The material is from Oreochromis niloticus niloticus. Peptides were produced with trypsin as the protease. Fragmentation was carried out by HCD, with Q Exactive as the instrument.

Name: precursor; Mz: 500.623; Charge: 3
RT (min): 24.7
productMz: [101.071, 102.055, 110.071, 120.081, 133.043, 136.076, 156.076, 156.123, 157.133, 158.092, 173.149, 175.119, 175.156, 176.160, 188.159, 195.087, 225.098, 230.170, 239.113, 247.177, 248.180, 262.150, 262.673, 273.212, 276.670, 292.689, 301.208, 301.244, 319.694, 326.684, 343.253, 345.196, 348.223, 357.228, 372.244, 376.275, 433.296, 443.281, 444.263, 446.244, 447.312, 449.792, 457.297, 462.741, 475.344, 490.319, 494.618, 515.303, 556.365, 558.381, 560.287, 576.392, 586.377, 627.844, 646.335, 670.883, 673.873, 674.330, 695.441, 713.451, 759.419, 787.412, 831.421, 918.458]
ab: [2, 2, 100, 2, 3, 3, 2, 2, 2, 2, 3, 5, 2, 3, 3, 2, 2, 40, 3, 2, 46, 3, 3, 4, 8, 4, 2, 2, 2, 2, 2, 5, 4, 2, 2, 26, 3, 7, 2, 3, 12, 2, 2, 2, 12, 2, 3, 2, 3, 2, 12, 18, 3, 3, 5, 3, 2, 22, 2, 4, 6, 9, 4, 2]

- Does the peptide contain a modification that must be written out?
  Yes, it bears a TMT 6/10/11-plex tag on the N-terminus and a TMT 6/10/11-plex tag on K9.

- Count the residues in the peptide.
  9 amino acid residues.

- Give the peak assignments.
  y1 376.275; y2 475.344; y3 576.392; y4 713.451; y4^2 357.228; b1 345.196; b2 446.244; b3 560.287; b4 674.330; b5 787.412; b6^2 462.741; y3-H2O 558.381; y4-H2O 695.441; y4-H2O^2 348.223; a4 646.335; a5 759.419; precursor-H2O^3 494.618; int HT 239.113; Imm-H 110.071; intact tag 230.170

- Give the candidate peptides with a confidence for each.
  1. [+229.1629]-DTNNLHTVK[+229.1629]	99%